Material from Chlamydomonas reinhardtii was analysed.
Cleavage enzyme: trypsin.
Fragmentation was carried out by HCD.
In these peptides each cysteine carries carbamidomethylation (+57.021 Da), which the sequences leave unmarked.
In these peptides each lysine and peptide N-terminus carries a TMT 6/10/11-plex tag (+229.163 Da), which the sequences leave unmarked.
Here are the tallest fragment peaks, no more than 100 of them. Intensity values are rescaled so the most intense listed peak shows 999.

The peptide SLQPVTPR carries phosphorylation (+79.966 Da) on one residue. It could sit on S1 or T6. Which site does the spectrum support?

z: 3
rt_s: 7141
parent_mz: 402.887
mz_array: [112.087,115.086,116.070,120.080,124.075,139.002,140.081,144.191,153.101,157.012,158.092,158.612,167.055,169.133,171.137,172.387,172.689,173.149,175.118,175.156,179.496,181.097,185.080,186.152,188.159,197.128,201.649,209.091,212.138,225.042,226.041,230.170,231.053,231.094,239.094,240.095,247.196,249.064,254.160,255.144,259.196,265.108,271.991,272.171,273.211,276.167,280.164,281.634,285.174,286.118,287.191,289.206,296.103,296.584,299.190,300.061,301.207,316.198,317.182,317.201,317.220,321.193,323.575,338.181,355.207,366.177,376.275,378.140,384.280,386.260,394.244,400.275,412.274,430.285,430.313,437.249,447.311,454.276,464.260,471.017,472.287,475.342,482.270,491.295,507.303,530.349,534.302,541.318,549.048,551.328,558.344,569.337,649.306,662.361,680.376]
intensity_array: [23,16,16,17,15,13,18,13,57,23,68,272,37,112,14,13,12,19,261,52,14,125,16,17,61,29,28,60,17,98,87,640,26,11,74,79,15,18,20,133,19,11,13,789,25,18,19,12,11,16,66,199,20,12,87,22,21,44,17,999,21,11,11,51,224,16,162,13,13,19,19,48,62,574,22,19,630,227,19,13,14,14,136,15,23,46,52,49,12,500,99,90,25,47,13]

T6 carries the modification: SLQPVT(ph)PR. The assignment to T6 agrees with b1 at 317.201, b2 at 430.285 and b3 at 558.344, while the assignment to S1 does not.

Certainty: confident
Fragment ions: R-NH3 immonium (112.087); y1-NH3 (158.092); int. PV-CO (169.133); y1 (175.118); int. PV (197.128); whole tag (230.170); y2-H2O (254.160); y2-NH3 (255.144); y2 (272.171); y5-H3PO4++ (276.167); a1 (289.206); b1 (317.201); y3-H3PO4 (355.207); int. PVT(ph) (378.140); b2-H2O (412.274); b2 (430.285); y4-H3PO4 (454.276); a3 (530.349); b3-NH3 (541.318); y5-H3PO4 (551.328); b3 (558.344); y5 (649.306)